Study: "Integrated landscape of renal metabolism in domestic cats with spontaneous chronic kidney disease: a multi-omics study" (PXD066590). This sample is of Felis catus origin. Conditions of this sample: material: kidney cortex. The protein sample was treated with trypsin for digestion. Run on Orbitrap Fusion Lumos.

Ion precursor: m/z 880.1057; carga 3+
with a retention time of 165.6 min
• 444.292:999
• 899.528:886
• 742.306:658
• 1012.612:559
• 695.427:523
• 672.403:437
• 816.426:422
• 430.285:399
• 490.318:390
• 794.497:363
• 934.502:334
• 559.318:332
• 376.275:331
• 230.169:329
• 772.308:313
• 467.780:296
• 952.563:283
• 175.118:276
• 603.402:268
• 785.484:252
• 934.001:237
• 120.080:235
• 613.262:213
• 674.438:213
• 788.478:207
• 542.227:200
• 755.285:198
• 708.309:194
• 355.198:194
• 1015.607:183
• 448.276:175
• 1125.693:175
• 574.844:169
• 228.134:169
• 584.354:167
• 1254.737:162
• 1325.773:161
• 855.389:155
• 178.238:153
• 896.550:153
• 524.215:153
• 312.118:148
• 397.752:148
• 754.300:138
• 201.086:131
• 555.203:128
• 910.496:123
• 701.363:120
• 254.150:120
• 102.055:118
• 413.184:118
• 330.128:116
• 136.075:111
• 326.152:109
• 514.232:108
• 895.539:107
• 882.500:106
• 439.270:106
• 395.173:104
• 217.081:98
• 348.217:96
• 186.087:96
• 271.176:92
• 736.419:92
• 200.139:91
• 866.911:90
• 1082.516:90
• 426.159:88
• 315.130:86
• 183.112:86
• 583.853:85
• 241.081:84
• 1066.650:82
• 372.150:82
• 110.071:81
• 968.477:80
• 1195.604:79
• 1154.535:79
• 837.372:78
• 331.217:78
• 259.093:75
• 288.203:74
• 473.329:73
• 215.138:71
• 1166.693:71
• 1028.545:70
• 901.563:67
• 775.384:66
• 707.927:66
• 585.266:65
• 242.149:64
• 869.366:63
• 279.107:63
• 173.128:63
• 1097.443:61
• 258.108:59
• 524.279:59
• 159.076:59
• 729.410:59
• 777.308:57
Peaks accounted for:
a1	102.055
y1	175.118
b2-H2O	241.081
b2	259.093
y2-NH3	271.176
y2	288.203
b3-H2O	312.118
internal EAN	315.130
internal PPM	326.152
b3	330.128
internal NEQ	372.150
internal PPMS	413.184
b4-H2O	426.159
y4	444.292
internal PPMSE	542.227
b5-H2O	555.203
y5	559.318
internal PPMSEA	613.262
y6	672.403
b7-H2O	754.300
b7-NH3	755.285
b7	772.308
y7	785.484
b8	869.366
y8-NH3	882.500
y8	899.528
y17^2	934.001
y17^2 13C	934.502
y9	1012.612
b10	1097.443
y10	1125.693
y11	1254.737
y12	1325.773
Proposed sequence: EEANEQAPPMSEAELINLIDGVLR
Confidence: 99%
Also possible: none in contention
Modified residues: none; Precursor error: -0.1 ppm; Matched intensity: 42%; Observed mass: 2637.295 Da; Order taken from the database: N4-A7, P9-M10, S11-E12, G21-V22